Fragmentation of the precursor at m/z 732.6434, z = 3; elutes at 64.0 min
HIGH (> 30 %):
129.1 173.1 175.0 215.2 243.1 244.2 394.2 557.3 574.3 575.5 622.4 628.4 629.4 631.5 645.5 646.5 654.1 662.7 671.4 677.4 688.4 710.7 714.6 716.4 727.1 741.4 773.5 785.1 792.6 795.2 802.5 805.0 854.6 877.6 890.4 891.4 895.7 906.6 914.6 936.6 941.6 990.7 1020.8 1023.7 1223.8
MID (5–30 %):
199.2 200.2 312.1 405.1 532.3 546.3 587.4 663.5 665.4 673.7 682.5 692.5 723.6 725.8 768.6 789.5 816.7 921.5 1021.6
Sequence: ESLDM[Oxidation]EGC[Carbamidomethyl]TDTSILAYSC[Carbamidomethyl]K
Conf.: very strong
PTMs: oxidation on M5, carbamidomethylation on C8 and carbamidomethylation on C18
Formula: C88H142N22O37S3
Calculated monoisotopic mass: 2194.9068 Da
Error: +0.7 ppm
Source protein: Delta-aminolevulinic acid dehydratase (PBGS, S8F7E9)
Order not fixed by the main ion series: E1-S2, L3-T11, S17-K19
Annotation: b(2)-H2O at 199.2, b(3)-H2O at 312.1, y(3) at 394.2, y(4) at 557.3, b(5)-H2O at 574.3, y(5) at 628.4, y(5) isotope at 629.4, parent-H2O+++ at 727.1, y(6) at 741.4, b(14)++ at 785.1, y(7) at 854.6, b(17)-H2O++ at 936.6, y(8) at 941.6, y(17)++ at 990.7

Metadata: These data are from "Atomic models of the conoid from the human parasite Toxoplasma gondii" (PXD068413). The sample comes from Toxoplasma gondii. Digestion of the proteins employed trypsin. Mass spectrometer used: Orbitrap Eclipse. Fragment tolerance: 0.5 m/z.